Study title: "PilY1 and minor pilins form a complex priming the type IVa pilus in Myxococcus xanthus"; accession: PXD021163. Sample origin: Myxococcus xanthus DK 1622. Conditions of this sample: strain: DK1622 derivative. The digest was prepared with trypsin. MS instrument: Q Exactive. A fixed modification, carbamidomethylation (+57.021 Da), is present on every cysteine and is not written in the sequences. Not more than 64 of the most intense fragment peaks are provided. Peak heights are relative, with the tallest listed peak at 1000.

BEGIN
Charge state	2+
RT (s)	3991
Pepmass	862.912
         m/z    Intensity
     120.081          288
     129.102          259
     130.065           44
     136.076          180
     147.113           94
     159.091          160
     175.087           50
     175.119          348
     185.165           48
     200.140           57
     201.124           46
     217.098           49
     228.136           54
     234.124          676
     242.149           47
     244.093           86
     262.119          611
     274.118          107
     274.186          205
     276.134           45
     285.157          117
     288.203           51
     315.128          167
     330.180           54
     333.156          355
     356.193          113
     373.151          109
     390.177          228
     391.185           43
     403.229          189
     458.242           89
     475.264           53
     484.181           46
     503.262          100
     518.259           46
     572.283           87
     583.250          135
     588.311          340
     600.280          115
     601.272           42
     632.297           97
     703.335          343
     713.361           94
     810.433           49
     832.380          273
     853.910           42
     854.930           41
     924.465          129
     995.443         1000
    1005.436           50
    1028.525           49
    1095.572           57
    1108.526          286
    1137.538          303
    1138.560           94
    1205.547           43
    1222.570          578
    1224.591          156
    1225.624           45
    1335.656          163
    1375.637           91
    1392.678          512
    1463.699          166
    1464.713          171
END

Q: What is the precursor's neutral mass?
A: A neutral mass of 1723.809 Da follows from (m/z − 1.00728) × 2.

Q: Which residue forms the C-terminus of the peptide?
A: That is arginine (R).

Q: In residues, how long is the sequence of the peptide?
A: Its length is 15 residues.

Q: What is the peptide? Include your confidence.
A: NFAGLNIYEANDEVR (0.99)

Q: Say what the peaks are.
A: [(120.081, "imm F"), (136.076, "imm Y"), (175.119, "y1"), (200.140, "internal LN-CO"), (228.136, "internal LN"), (234.124, "a2"), (242.149, "internal AGL"), (262.119, "b2"), (274.186, "y2"), (276.134, "internal FAG"), (285.157, "internal GLN"), (315.128, "internal EAN"), (333.156, "b3"), (356.193, "internal AGLN"), (373.151, "b4-NH3"), (390.177, "b4"), (403.229, "y3"), (475.264, "a5"), (503.262, "b5"), (518.259, "y4"), (600.280, "b6-NH3"), (632.297, "y5"), (703.335, "y6"), (713.361, "b7-NH3"), (832.380, "y7"), (853.910, "precursor-H2O^2"), (995.443, "y8"), (1108.526, "y9"), (1205.547, "y10-NH3"), (1222.570, "y10"), (1335.656, "y11"), (1375.637, "y12-NH3"), (1392.678, "y12"), (1463.699, "y13"), (1464.713, "y13 M+1")]

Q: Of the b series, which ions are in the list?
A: b2, b3, b4 and b5.

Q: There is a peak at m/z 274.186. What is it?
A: The signal at m/z 274.186 corresponds to y2, namely the last 2 residues (VR), charge 1+.

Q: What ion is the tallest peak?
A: What appears at m/z 995.443 is y8, namely the last 8 residues (YEANDEVR), charge 1+.